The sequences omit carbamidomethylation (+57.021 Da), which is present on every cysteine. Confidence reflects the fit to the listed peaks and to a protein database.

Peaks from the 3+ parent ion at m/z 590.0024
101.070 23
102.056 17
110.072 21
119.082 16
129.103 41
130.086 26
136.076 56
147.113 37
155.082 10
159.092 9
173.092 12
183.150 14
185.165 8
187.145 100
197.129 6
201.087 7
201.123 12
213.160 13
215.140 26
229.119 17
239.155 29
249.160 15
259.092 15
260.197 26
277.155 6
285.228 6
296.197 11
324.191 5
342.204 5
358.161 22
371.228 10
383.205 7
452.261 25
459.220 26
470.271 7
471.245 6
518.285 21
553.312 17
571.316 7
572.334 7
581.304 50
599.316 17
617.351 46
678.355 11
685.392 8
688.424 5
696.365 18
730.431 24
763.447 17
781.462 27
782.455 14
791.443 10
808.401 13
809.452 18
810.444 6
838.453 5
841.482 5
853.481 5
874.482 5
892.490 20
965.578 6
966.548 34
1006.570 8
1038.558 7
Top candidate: EALREPITQIVEEIK
Probability correct: 99%
Formula: C78H134N20O26
Calculated monoisotopic mass: 1766.9778 Da
Precursor error: +4.3 ppm
Intensity explained: 49%
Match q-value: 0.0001
Observed mass: 1766.985 Da
Peaks accounted for:
m/z 147.113: y1
m/z 260.197: y2
m/z 518.285: y4
m/z 617.351: y5
m/z 730.431: y6
m/z 201.087: b2
m/z 470.271: b4
m/z 599.316: b5
m/z 696.365: b6
m/z 809.452: b7
m/z 1038.558: b9
m/z 129.103: y1-H2O
m/z 130.086: y1-NH3
m/z 371.228: y3-H2O
m/z 452.261: b4-H2O
m/z 581.304: b5-H2O
m/z 678.355: b6-H2O
m/z 791.443: b7-H2O
m/z 892.490: b8-H2O
m/z 102.056: a1
m/z 173.092: a2
m/z 781.462: a7
m/z 324.191: int(IVE-H2O)
m/z 342.204: int(IVE)
m/z 358.161: int(VEE)
m/z 383.205: int(REP)
m/z 471.245: int(IVEE)
m/z 101.070: imm(Q)

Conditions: The sample was digested using trypsin. The instrument used was Q Exactive.